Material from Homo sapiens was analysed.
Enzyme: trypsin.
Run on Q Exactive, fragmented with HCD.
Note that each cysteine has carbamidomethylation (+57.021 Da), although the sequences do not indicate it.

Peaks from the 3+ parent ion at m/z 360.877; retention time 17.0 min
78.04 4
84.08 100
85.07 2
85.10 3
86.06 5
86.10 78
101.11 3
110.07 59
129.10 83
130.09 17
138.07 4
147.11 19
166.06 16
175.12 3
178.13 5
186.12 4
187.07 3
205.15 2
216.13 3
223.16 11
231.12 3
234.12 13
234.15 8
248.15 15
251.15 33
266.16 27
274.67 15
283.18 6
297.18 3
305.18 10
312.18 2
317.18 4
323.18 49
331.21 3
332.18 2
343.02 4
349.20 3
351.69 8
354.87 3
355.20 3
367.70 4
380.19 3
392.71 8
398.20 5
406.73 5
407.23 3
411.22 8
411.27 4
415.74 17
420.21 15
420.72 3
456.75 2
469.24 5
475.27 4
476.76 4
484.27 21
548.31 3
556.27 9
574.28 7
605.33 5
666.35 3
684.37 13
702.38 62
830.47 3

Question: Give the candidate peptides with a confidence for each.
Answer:
  LHKPGKDASK (near certain)

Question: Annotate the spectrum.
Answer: 84.08 -> immonium K-NH3; 86.10 -> immonium L/I; 101.11 -> immonium K; 110.07 -> immonium H; 129.10 -> y_1-H2O; 130.09 -> y_1-NH3; 147.11 -> y_1; 186.12 -> internal-GK; 187.07 -> internal-DA; 216.13 -> y_2-H2O; 223.16 -> a_2; 234.15 -> y_2; 251.15 -> b_2; 266.16 -> internal-HK; 283.18 -> internal-KPG; 305.18 -> y_3; 323.18 -> y_9+++; 331.21 -> b_6++; 351.69 -> y_7++; 354.87 -> precursor-H2O+++; 355.20 -> precursor-NH3+++; 398.20 -> internal-PGKD; 406.73 -> y_8-H2O++; 407.23 -> y_8-NH3++; 411.27 -> internal-KPGK; 415.74 -> y_8++; 420.21 -> y_4; 469.24 -> internal-PGKDA; 475.27 -> y_9-H2O++; 484.27 -> y_9++; 556.27 -> internal-PGKDAS; 605.33 -> y_6; 684.37 -> y_7-H2O; 702.38 -> y_7; 830.47 -> y_8